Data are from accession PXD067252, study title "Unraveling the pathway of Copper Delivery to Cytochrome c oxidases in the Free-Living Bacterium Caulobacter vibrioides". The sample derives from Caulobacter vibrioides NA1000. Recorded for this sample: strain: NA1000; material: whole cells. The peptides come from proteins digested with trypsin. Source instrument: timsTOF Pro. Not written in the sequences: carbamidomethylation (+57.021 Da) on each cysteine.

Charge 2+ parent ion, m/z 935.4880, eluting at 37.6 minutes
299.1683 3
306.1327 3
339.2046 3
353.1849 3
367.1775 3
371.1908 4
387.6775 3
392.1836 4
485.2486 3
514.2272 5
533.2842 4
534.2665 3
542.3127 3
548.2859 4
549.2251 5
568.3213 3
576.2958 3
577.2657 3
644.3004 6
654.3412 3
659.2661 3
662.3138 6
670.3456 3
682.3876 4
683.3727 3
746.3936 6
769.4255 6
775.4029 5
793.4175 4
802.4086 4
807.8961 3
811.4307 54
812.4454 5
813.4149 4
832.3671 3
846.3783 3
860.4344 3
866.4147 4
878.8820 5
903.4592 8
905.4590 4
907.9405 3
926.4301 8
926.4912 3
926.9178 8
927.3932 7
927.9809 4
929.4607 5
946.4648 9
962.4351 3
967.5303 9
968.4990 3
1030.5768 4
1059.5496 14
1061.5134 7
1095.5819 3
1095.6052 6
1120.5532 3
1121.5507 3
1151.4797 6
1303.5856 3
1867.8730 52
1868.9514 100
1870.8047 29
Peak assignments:
| m/z | ion |
|---|---|
| 811.43 | y7 |
| 967.53 | y9 +GV |
| 1095.58 | y10 +Q |
| 548.29 | y10++ |
| 662.31 | b6 |
| 775.40 | b7 +I |
| 903.46 | b8 +Q |
| 1059.55 | b10 +GV |
| 793.42 | y7-H2O |
| 644.30 | b6-H2O |
| 926.49 | parent-H2O++ |
| 353.18 | int(QEI-H2O) |
| 371.19 | int(QEI) |
Suggested sequence: ISGFQEIQGVPPEAIER
Posterior probability: 90%
Other contenders: none
Modified residues: none | Formula: C83H132N22O27 | Calculated mass: 1868.9632 Da | Precursor mass error: -1.0 ppm | Explained intensity: 25% | Bond coverage: 4 of 16 | Protein match: TonB-dependent outer membrane receptor (CCNA_02106, A0A0H3C874) | Residues: 120-136 | Taxon: Caulobacter vibrioides